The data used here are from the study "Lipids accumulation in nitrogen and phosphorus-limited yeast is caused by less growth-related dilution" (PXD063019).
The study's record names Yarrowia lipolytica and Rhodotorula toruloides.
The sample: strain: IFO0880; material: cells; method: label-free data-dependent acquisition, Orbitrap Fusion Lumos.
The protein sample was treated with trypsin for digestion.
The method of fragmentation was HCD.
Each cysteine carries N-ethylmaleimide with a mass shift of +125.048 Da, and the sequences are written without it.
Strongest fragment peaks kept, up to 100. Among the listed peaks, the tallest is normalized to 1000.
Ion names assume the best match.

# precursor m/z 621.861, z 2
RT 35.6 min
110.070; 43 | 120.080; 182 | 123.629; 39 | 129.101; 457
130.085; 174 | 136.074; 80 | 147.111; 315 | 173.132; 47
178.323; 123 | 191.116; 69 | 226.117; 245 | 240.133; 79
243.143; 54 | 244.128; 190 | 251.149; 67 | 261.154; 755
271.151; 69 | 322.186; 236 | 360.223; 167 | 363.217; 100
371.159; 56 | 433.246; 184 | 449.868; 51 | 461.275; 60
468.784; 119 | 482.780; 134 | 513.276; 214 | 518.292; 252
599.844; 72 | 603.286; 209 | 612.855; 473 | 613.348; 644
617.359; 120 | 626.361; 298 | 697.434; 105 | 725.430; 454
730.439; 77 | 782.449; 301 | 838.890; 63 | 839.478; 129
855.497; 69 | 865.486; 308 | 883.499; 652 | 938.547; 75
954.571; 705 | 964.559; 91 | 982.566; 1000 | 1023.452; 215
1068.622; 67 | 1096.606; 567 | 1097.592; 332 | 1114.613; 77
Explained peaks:
y1 +K	147.111
y2 +N	261.154
y3 +V	360.223
y4 +T	461.275
y5 +G	518.292
y6 +V	617.359
y7 +I	730.439
b2 +RN	271.151
b4 +LE	513.276
b5 +I	626.361
b6 +V	725.430
b6^2+	363.217
b7 +G	782.449
b8 +T	883.499
b9 +V	982.566
b10 +N	1096.606
y1-H2O	129.101
y1-NH3	130.085
y2-H2O	243.143
y2-NH3	244.128
b8-H2O	865.486
b8-H2O^2+	433.246
b9-H2O	964.559
b9-H2O^2+	482.780
a6	697.434
a8	855.497
a9	954.571
precursor-H2O^2+	612.855
precursor-NH3^2+	613.348
Peptide matches: {"RNLEIVGTVNK": 0.99}
PTMs: none
Chemical formula: C53H95N17O17
Explained intensity: 77%
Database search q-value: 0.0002
Precursor neutral mass: 1241.707 Da